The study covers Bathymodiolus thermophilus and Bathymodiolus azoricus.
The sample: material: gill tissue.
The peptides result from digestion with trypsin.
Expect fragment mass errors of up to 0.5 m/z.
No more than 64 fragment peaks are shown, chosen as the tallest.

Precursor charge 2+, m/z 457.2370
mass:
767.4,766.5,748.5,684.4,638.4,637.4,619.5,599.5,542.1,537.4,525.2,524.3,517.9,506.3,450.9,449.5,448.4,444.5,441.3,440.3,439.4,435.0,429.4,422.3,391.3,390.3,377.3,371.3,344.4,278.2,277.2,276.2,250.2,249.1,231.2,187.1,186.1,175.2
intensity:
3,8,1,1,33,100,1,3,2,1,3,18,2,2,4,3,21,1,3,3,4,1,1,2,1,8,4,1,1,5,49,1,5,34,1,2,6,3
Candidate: FELFTEK
Confidence: confident, 99%
Elemental formula: C44H64N8O13; Precursor mass error: +0.2 ppm; Backbone bonds with an ion: 5 of 6; Measured neutral mass: 912.459 Da; Order not fixed by the main ion series: T5-E6
Fragment assignments: a2 = 249.1, b2 = 277.2, y3 = 377.3, b3 = 390.3, b3 isotope = 391.3, p-H2O++ = 448.4, y4 = 524.3, y4 isotope = 525.2, y5 = 637.4, y6 = 766.5, b6 = 767.4